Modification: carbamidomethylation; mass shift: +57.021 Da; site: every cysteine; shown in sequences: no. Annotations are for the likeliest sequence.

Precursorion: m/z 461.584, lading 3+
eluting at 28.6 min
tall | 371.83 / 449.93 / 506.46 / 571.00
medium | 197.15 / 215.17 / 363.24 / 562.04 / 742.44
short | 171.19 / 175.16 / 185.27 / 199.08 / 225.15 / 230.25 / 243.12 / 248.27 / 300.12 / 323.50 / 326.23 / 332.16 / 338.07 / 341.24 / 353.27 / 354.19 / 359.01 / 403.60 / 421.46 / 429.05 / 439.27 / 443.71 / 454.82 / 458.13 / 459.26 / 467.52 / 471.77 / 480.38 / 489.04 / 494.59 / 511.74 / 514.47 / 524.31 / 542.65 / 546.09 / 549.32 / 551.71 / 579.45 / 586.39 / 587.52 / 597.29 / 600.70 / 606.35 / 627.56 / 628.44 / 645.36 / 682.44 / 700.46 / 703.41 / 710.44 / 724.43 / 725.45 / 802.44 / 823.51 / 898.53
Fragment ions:
| m/z | ion |
|---|---|
| 175.16 | y1 |
| 215.17 | a2 |
| 225.15 | b2-H2O |
| 230.25 | y4 2+ |
| 243.12 | b2 |
| 354.19 | b3-H2O |
| 371.83 | y7 2+ |
| 421.46 | y8 2+ |
| 449.93 | y9 2+ |
| 459.26 | y4 |
| 506.46 | y10 2+ |
| 524.31 | b5-H2O |
| 562.04 | y11-H2O 2+ |
| 571.00 | y11 2+ |
| 627.56 | y12 2+ |
| 645.36 | y6 |
| 724.43 | y7-H2O |
| 725.45 | y7-NH3 |
| 742.44 | y7 |
| 898.53 | y9 |
Interpretation: EIEIGVPGEAGRR
Estimated probability: 0.99
Calculated monoisotopic mass: 1381.7314 Da
Intensity explained: 79%
Cleavages seen: 9 of 12
Order not fixed by the main ion series: G8-E9, A10-R12

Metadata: Conditions of this sample: run type: fraction series; organism: Candidatus Nanohaloarchaeum antarcticus with Halorubrum lacusprofundi (enrichment co-culture); material: cells (whole cell protein extract); extract: SDS-PAGE gel slice, in-gel trypsin digest; fraction: gel slice 95-175 kDa. Enzymatic digestion was performed using trypsin. Instrument = Orbitrap Fusion Lumos. Low-resolution MS/MS; allow 0.5 m/z on fragment masses.